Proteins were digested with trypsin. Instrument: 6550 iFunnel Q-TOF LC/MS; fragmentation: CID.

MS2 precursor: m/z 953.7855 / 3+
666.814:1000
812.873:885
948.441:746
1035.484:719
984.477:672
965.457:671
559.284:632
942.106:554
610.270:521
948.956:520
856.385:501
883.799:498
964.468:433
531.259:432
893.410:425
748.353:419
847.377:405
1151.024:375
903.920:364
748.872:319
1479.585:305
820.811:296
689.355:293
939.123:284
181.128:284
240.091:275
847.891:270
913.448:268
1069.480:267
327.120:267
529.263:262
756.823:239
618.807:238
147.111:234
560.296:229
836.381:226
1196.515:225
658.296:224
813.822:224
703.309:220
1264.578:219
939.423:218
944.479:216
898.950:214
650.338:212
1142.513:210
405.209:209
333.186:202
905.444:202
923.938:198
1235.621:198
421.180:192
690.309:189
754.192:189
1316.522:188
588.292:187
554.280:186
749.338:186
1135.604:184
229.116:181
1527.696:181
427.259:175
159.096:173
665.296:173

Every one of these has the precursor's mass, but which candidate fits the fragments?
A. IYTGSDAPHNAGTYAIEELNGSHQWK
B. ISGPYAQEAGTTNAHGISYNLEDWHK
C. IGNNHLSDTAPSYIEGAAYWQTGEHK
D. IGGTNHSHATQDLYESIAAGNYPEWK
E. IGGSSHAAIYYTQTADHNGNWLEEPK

D: IGGTNHSHATQDLYESIAAGNYPEWK.

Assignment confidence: confident
Fragment annotation:
147.111: y1
229.116: int DL
333.186: y2
559.284: y4
610.270: b12++
658.296: b13-NH3++
666.814: b13++
748.353: b14++
812.873: b15++
836.381: y6
847.377: b16-H2O++
856.385: b16++
893.410: y7
903.920: b17-H2O++
939.423: b18-H2O++
948.441: b18++
964.468: y8
1035.484: y9
1069.480: b21++
1142.513: b22-NH3++
1151.024: b22++
1235.621: y11
1527.696: y13